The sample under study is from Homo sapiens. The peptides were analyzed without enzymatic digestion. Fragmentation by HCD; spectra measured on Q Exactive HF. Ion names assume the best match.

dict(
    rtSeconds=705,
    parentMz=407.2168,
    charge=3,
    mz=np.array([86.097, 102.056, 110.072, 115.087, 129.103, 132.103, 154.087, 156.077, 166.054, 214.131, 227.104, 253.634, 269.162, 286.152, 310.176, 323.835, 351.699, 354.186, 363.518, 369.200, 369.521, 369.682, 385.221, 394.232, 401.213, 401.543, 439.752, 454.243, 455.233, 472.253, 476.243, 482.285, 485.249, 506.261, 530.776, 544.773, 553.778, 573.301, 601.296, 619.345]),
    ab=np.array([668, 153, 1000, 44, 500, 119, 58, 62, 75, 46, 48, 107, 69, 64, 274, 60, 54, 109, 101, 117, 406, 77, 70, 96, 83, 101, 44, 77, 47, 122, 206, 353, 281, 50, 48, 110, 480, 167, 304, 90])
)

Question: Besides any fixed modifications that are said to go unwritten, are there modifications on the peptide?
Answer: No, none to report.

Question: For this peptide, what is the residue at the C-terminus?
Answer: L/I (leucine or isoleucine).

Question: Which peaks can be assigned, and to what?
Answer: y1+ +L at 132.103, y2+ +H at 269.162, y4+ +GR at 482.285, y5+ +H at 619.345, y5++ at 310.176, b2+ +RE at 286.152, b3+ +V at 385.221, b4+ +S at 472.253, b5+ +E at 601.296, b6++ +H at 369.682, b8++ +GR at 476.243, b9++ +H at 544.773, b4-H2O+ at 454.243, a5+ at 573.301, parent-H2O+++ at 401.213, parent-NH3+++ at 401.543, internal GR at 214.131, immonium L/I at 86.097, immonium E at 102.056, immonium H at 110.072

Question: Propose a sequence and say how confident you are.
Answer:
- REVSEHGRHL 99%